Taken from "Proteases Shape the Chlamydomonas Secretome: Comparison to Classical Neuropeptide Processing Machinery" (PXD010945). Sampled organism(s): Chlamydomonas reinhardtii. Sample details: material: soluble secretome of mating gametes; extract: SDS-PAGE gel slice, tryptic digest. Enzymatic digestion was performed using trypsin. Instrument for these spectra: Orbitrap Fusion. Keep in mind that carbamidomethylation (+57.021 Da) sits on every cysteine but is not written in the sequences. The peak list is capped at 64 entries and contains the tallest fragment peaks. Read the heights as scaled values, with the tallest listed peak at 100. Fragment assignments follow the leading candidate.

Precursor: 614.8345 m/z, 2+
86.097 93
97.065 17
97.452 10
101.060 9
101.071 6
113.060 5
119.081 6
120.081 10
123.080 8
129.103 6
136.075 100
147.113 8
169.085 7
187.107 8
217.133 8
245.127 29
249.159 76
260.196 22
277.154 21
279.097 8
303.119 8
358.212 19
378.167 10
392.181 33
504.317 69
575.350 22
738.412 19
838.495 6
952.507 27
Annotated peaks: [(147.113, "y1"), (260.196, "y2"), (504.317, "y4"), (575.350, "y5"), (738.412, "y6"), (952.507, "y8"), (277.154, "b2"), (392.181, "b3"), (129.103, "y1-H2O"), (249.159, "a2"), (217.133, "internal PF-CO"), (245.127, "internal PF"), (279.097, "internal YD"), (358.212, "internal PFI"), (378.167, "internal YDV"), (86.097, "imm L/I"), (120.081, "imm F"), (136.075, "imm Y")]
Best match: LYDVYAPFIK (almost certain)
Theoretical neutral mass: 1227.6540 Da
Bond coverage: 7 of 9
Protein's organism: Chlamydomonas reinhardtii
Neutral mass: 1227.654 Da
Order not shown by the fragments: L1-Y2, P7-F8